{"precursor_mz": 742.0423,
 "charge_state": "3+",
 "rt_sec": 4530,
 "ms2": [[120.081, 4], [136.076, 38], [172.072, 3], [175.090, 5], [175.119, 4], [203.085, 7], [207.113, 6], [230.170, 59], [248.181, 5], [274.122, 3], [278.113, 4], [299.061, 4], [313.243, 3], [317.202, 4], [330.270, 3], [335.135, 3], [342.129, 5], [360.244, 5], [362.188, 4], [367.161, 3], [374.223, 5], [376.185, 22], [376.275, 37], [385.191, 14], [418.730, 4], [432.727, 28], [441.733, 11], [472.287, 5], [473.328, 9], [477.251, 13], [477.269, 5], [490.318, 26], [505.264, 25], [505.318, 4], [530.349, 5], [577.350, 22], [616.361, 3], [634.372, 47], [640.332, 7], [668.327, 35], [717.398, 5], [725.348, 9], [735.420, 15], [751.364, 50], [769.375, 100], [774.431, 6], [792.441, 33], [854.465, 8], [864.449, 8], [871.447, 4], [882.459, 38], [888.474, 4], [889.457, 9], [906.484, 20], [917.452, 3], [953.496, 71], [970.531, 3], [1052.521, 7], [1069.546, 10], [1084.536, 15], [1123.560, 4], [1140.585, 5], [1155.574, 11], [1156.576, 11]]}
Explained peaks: immonium Y (136.076) | int(NG) (172.072) | int(AM-CO) (175.090) | int(AM) (203.085) | intact tag (230.170) | int(AMA) (274.122) | int(YN) (278.113) | b1 (317.202) | int(YNG) (335.135) | b2 (374.223) | y1 (376.275) | a3 (477.269) | y2 (490.318) | b3 (505.264) | y3 (577.350) | y4-H2O (616.361) | y4 (634.372) | a4 (640.332) | b4 (668.327) | y5 (735.420) | b5-H2O (751.364) | b5 (769.375) | y6-H2O (774.431) | y6 (792.441) | a6 (854.465) | b6-H2O (864.449) | b6 (882.459) | y7-H2O (888.474) | y7-NH3 (889.457) | y7 (906.484) | b7 (953.496) | y8-NH3 (1052.521) | y8 (1069.546) | b8 (1084.536) | y9-NH3 (1123.560) | y9 (1140.585) | b9 (1155.574) | b9 13C (1156.576)
Proposed peptide: [TMT6plex]-SGMYTIAMAYNGTGSNK[TMT6plex] (prob. 0.99)
Error: -0.9 ppm; Matched intensity: 81%; Bond coverage: 16 of 16; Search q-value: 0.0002; From protein: 26S proteasome non-ATPase regulatory subunit 1 (Rpn2, Q9V3P6); Location: 596-612; Protein's organism: Drosophila melanogaster; Stretches of unproven order: none

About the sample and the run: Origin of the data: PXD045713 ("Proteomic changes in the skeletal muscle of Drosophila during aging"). Sample origin: Drosophila melanogaster. Sample details: run type: fraction series; strain: w1118; material: thorax (skeletal muscle), male; mixed conditions: age 1 week and 8 weeks; fraction: 8. Proteins were digested with trypsin. Instrument: Orbitrap Fusion; fragmentation: HCD.